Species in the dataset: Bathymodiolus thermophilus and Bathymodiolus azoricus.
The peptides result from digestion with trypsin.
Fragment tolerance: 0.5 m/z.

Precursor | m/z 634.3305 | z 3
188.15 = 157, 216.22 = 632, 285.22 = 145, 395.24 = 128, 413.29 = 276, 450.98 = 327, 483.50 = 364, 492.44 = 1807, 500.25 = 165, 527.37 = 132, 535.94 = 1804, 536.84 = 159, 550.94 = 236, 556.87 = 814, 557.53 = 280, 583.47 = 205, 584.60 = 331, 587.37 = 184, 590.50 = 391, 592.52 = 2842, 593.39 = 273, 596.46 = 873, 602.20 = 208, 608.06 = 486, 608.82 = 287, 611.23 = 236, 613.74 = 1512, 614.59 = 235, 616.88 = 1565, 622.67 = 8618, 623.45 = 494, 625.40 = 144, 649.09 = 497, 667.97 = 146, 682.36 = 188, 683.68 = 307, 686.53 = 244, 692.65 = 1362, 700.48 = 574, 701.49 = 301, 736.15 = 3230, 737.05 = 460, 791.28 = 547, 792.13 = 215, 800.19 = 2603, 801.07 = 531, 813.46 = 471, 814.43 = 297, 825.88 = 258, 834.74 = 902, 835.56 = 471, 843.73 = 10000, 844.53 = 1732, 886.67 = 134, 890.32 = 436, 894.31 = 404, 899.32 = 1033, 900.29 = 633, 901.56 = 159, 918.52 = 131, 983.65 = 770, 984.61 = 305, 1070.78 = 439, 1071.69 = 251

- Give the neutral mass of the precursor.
  1899.970 Da, from (m/z − 1.00728) × 3.

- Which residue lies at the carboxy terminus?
  Lysine, written K.

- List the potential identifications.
  NTSQSSIISPSLHFGTPK, secure

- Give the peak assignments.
  492.44: y9²⁺
535.94: y10²⁺
556.87: y16-H2O³⁺
592.52: y11²⁺
596.46: y17³⁺
649.09: y12²⁺
686.53: y6
692.65: y13²⁺
736.15: y14²⁺
800.19: y15²⁺
813.46: b8-H2O
834.74: y16-H2O²⁺
843.73: y16²⁺
918.52: b9
983.65: y9
984.61: y9 iso1

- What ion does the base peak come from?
  Identity of m/z 843.73: y16²⁺ - the last 16 residues (SQSSIISPSLHFGTPK), charge 2+.

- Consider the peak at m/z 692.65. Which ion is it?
  m/z 692.65 corresponds to y13²⁺, i.e. the last 13 residues (SIISPSLHFGTPK), charge 2+.